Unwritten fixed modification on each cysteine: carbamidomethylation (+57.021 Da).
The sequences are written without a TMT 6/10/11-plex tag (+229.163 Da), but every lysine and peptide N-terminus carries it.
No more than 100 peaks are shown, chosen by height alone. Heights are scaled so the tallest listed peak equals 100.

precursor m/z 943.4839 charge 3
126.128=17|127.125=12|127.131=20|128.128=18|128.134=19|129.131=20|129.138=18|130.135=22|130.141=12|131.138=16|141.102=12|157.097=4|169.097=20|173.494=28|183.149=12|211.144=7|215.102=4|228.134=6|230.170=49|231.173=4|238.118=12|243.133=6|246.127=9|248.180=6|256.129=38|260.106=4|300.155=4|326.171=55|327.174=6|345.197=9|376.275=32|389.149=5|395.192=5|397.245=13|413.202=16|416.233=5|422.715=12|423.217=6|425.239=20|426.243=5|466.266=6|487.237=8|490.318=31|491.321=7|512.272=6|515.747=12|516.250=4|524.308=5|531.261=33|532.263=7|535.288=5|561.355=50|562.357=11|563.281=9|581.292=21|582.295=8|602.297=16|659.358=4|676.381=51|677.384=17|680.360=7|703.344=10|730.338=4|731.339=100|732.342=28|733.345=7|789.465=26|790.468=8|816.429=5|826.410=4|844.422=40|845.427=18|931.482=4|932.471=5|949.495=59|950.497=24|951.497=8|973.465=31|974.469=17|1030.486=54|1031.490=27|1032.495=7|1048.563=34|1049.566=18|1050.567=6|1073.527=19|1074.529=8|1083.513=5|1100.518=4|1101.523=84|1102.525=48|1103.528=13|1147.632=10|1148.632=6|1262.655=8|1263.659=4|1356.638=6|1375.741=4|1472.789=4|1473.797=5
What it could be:
* DADAEIEGAPASPLDVVCLDANK	secure, 99%
Matched intensity: 91%
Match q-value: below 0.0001
Residues whose order the peaks leave open: P10-S12
Ion assignments:
mz,ion
731.339,b5
1101.523,b9
949.495,y6
326.171,internal PLD
1030.486,b8
676.381,y4
561.355,y3
230.170,whole tag
1102.525,b9 M+1
844.422,b6
256.129,internal PAS
1048.563,y7
531.261,b3
376.275,y1
973.465,b7
490.318,y2
732.342,b5 M+1
1031.490,b8 M+1
789.465,y5
950.497,y6 M+1
130.135,reporter
581.292,internal PASPLD
169.097,internal AP
127.131,reporter
129.131,reporter
425.239,internal PLDV
1073.527,a9
128.134,reporter
1049.566,y7 M+1
845.427,b6 M+1
129.138,reporter
128.128,reporter
677.384,y4 M+1
974.469,b7 M+1
126.128,reporter
602.297,b4
131.138,reporter
413.202,internal SPLD
1103.528,b9 M+2
141.102,internal AP-28
130.141,reporter
183.149,internal PL-28
238.118,internal PAS-18
127.125,reporter
562.357,y3 M+1
703.344,a5
1147.632,y8
345.197,b1
1074.529,a9 M+1
790.468,y5 M+1
1262.655,y9
951.497,y6 M+2
582.295,internal PASPLD M+1
211.144,internal PL
532.263,b3 M+1
733.345,b5 M+2
1032.495,b8 M+2
491.321,y2 M+1
243.133,internal EI
1356.638,b12
327.174,internal PLD M+1
1050.567,y7 M+2
466.266,internal PASPL
1148.632,y8 M+1
816.429,a6
1083.513,b9-18
524.308,internal PLDVV
389.149,internal CLD
1473.797,y11 M+1
426.243,internal PLDV M+1
932.471,y6-17
416.233,b2
300.155,internal IEG
260.106,internal VC
1472.789,y11
826.410,b6-18
659.358,y4-17
1263.659,y9 M+1
215.102,internal DV
931.482,y6-18
231.173,whole tag M+1
1375.741,y10

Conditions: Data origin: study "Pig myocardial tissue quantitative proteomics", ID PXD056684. Derived from Sus scrofa domesticus. The sample: strain: Large White; material: myocardial tissue. The proteins were cleaved with trypsin. Which instrument and fragmentation? Orbitrap Fusion and HCD.